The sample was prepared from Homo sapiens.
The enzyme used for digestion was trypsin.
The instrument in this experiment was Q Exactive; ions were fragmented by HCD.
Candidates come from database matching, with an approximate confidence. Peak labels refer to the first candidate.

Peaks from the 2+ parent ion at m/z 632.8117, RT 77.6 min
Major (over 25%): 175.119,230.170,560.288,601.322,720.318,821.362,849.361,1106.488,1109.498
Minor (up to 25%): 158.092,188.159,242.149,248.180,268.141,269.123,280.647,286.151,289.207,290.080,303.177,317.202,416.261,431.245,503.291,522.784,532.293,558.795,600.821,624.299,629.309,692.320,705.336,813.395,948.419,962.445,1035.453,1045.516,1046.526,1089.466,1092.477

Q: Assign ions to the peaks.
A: 175.119 y1 | 303.177 y2 | 416.261 y3 | 705.336 y5 | 948.419 y7 | 317.202 b1 | 431.245 b2 | 560.288 b3 | 720.318 b4 | 849.361 b5 | 962.445 b6 | 158.092 y1-NH3 | 286.151 y2-NH3 | 289.207 a1 | 532.293 a3 | 692.320 a4 | 821.362 a5 | 624.299 precursor-NH3^2 | 242.149 LQ internal | 290.080 EC[+57.0215] internal | 230.170 whole tag

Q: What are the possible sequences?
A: [+229.1629]-SNEC[+57.0215]ELQR - secure, 99%